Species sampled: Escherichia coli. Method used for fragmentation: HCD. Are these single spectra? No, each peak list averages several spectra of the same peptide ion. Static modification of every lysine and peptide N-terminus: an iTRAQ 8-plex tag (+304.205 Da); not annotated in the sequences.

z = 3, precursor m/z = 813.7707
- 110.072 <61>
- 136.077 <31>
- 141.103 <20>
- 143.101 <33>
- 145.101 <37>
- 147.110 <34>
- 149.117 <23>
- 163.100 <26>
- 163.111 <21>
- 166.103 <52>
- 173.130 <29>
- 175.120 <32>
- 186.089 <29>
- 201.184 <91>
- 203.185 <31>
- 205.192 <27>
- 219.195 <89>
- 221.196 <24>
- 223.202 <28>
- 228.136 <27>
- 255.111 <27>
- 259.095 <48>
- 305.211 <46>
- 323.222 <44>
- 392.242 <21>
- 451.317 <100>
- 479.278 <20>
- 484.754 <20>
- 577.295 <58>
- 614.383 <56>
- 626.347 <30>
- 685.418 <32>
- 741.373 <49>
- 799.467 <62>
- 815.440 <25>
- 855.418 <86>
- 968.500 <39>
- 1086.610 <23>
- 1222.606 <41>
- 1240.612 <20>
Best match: SSFN[Deamidated]NINASISSINAYK
Confidence: 95%
Modified residues: deamidation on N4
Protein's organism: Escherichia coli
Stretches of unproven order: N7-S9, S11-I13
Peaks accounted for:
- y1, 451.317
- b5, 855.418
- y4, 799.467
- y2, 614.383
- b4, 741.373
- tag ion, 305.211
- b9-H2O, 1222.606
- b6, 968.500
- y3, 685.418
- imm Y, 136.077
- b3, 626.347
- y7, 1086.610
- b1, 392.242
- b2, 479.278
- b9, 1240.612